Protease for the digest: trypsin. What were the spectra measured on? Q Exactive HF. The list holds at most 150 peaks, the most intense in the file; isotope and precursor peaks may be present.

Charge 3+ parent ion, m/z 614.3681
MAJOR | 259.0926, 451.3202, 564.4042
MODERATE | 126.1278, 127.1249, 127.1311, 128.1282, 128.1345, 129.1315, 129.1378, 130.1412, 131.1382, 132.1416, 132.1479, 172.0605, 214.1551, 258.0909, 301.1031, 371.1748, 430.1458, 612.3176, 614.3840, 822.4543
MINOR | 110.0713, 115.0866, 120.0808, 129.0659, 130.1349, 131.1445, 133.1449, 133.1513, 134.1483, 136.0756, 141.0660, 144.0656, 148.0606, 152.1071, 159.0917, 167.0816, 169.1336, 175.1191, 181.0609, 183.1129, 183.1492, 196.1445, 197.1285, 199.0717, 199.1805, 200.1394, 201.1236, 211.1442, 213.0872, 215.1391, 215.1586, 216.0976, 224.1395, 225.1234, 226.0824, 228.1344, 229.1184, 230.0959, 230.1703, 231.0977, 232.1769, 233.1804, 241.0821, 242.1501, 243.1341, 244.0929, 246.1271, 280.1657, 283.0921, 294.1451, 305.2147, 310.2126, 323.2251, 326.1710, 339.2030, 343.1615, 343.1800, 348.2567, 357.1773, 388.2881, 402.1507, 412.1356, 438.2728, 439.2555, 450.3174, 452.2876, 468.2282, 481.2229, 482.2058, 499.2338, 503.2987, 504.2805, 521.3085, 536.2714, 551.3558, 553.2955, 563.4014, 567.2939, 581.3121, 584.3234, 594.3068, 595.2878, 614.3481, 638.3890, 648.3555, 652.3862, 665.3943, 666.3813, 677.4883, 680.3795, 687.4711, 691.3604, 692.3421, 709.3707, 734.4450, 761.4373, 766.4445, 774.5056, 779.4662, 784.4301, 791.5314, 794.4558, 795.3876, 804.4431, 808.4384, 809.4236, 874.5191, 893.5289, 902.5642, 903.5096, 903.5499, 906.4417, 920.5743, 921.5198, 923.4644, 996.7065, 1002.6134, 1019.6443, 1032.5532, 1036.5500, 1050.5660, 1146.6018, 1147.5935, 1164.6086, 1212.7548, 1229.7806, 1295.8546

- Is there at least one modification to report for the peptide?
  Yes, as follows: carbamidomethylation on C4 and a TMTpro tag on K13.

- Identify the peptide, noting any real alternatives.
  QLPC[Carbamidomethyl]IPLVENLLK[TMTpro] - 0.99

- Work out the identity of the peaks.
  [(126.1278, "reporter ion"), (127.1249, "reporter ion"), (127.1311, "reporter ion"), (128.1282, "reporter ion"), (128.1345, "reporter ion"), (129.1315, "reporter ion"), (129.1378, "reporter ion"), (130.1349, "reporter ion"), (130.1412, "reporter ion"), (131.1382, "reporter ion"), (131.1445, "reporter ion"), (132.1416, "reporter ion"), (132.1479, "reporter ion"), (133.1449, "reporter ion"), (133.1513, "reporter ion"), (134.1483, "reporter ion"), (214.1551, "a2"), (215.1586, "a2 isotope"), (224.1395, "b2-H2O"), (225.1234, "b2-NH3"), (242.1501, "b2"), (305.2147, "intact tag"), (310.2126, "int PLV"), (339.2030, "b3"), (343.1615, "int VEN"), (357.1773, "int ENL"), (371.1748, "int LPC[Carbamidomethyl]"), (439.2555, "int PLVE"), (451.3202, "y1"), (468.2282, "int PC[Carbamidomethyl]IP"), (481.2229, "b4-H2O"), (482.2058, "b4-NH3"), (499.2338, "b4"), (553.2955, "int PLVEN"), (564.4042, "y2"), (581.3121, "int PC[Carbamidomethyl]IPL"), (584.3234, "a5"), (594.3068, "b5-H2O"), (595.2878, "b5-NH3"), (612.3176, "b5"), (666.3813, "int PLVENL"), (677.4883, "y3"), (680.3795, "int PC[Carbamidomethyl]IPLV"), (691.3604, "b6-H2O"), (692.3421, "b6-NH3"), (709.3707, "b6"), (774.5056, "y4-NH3"), (791.5314, "y4"), (794.4558, "a7"), (804.4431, "b7-H2O"), (822.4543, "b7"), (893.5289, "a8"), (902.5642, "y5-H2O"), (903.5096, "b8-H2O"), (903.5499, "y5-NH3"), (920.5743, "y5"), (921.5198, "b8"), (1002.6134, "y6-NH3"), (1019.6443, "y6"), (1032.5532, "b9-H2O"), (1050.5660, "b9"), (1146.6018, "b10-H2O"), (1164.6086, "b10"), (1212.7548, "y8-NH3"), (1229.7806, "y8")]

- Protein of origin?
  Calmodulin-regulated spectrin-associated protein 2 (Camsap2, D4AEC2), residues 238 to 250.